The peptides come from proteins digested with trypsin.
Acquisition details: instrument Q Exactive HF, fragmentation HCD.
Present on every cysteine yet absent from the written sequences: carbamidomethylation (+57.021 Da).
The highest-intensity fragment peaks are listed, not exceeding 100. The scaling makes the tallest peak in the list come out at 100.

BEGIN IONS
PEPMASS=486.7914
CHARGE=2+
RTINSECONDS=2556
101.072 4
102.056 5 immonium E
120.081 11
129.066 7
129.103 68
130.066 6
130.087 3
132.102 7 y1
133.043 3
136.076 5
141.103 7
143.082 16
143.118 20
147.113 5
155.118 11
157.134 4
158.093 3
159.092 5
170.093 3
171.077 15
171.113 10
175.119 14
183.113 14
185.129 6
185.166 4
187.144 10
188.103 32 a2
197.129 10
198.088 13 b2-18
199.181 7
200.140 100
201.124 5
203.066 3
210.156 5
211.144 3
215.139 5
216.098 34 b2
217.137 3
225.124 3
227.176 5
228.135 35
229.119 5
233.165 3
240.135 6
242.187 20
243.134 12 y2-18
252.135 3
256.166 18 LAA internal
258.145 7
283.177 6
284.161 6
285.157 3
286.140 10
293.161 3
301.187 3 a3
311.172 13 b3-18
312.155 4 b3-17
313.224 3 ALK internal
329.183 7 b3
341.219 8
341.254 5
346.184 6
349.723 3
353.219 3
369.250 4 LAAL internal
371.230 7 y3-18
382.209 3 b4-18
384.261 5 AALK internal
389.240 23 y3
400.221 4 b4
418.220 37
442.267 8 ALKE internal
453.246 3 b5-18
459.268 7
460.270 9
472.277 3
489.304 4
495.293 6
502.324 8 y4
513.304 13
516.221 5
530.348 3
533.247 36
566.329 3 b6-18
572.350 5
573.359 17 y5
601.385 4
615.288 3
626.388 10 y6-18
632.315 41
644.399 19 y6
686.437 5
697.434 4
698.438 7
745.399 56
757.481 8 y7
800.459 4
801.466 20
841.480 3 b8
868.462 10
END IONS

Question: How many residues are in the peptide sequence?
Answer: 9 residues long.

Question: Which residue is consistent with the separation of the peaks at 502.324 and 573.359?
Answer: A difference of 71.035 is observed; it matches alanine (A), residue mass 71.037.

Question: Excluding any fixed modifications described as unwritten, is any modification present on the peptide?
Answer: No.

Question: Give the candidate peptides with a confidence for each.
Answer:
- NTLAALKEI | 99%

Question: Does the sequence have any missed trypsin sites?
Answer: 1, located after K7.

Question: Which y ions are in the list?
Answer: y1, y3, y4, y5, y6 and y7.